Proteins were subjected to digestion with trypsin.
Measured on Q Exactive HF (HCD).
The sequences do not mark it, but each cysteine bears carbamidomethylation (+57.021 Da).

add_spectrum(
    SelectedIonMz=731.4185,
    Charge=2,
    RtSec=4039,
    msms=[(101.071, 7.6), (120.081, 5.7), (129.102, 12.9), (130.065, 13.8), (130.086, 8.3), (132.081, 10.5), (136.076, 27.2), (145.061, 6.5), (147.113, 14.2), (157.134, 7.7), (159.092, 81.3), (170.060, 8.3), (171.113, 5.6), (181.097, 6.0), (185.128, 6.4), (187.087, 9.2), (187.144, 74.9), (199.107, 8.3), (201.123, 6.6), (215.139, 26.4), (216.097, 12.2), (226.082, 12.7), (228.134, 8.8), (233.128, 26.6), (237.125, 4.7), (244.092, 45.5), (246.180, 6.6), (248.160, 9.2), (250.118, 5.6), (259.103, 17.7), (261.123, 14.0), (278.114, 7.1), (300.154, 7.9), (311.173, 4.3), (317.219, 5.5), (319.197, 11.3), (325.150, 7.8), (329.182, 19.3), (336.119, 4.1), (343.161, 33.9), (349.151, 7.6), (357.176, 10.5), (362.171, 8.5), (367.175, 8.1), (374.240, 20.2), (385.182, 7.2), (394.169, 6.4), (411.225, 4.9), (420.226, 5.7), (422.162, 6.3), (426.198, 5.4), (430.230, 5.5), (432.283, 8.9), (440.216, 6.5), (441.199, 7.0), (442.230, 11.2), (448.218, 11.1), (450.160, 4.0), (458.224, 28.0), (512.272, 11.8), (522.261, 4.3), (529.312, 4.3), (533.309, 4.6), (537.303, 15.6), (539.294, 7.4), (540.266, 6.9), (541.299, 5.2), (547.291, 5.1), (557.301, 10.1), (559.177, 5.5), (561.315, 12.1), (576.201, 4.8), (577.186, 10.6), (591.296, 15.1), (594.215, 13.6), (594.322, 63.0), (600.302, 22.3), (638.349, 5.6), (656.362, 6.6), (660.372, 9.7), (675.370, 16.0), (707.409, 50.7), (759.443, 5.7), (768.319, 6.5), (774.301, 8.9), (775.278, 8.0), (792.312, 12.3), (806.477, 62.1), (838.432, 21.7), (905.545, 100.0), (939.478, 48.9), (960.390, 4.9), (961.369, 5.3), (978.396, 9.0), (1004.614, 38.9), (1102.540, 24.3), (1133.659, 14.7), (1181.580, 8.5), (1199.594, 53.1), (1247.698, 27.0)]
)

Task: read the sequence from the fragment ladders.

Converting the precursor at m/z 731.4185 (2+) to neutral mass gives 1460.822 Da.

Reading from the C-terminal end, the y series starts at water plus a proton (19.018):
y1 147.113: +128.095 = K
y2 246.180: +99.067 = V
y3 317.219: +71.039 = A
y4 374.240: +57.021 = G
y5 537.303: +163.063 = Y
y6 594.322: +57.019 = G
y7 707.409: +113.087 = L/I
y8 806.477: +99.068 = V
y9 905.545: +99.068 = V
y10 1004.614: +99.069 = V
y11 1133.659: +129.045 = E
y12 1247.698: +114.039 = N
Difference between MH+ and the last y ion: 214.13 = a gap that could be L/I + T

b series, N-terminal end first, starting from the mass of a proton (1.007):
b2 215.139: +214.132 = a gap that could be L/I + T
b3 329.182: +114.043 = N
b4 458.224: +129.042 = E
b6 656.362: +198.138 = tentatively V + V

These singly charged ions give only part of the sequence: {214.132}NEVVVLGYGAVK. L = Leu or Ile.

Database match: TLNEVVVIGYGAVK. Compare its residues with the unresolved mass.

214.132: TL, 214.132 by calculation
Calculated mass 1460.824 Da; observed 1460.822 Da.

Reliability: confident
What each peak is:
y(1) 147.11
y(2) 246.18
y(3) 317.22
y(4) 374.24
y(5) 537.30
y(6) 594.32
y(7) 707.41
y(8) 806.48
y(9) 905.55
y(10) 1004.61
y(11) 1133.66
y(12) 1247.70
b(2) 215.14
b(3) 329.18
b(4) 458.22
b(6) 656.36
y(1)-H2O 129.10
y(1)-NH3 130.09
b(3)-H2O 311.17
b(4)-H2O 440.22
b(4)-NH3 441.20
b(5)-NH3 540.27
b(6)-H2O 638.35
a(2) 187.14
a(4) 430.23
internal IG 171.11
internal NE-CO 216.10
internal NE-H2O 226.08
internal LN 228.13
internal NE 244.09
internal GYG 278.11
internal NEV-H2O 325.15
internal NEV 343.16
internal GYGA 349.15
internal LNE 357.18
internal NEVV 442.23
immonium Y 136.08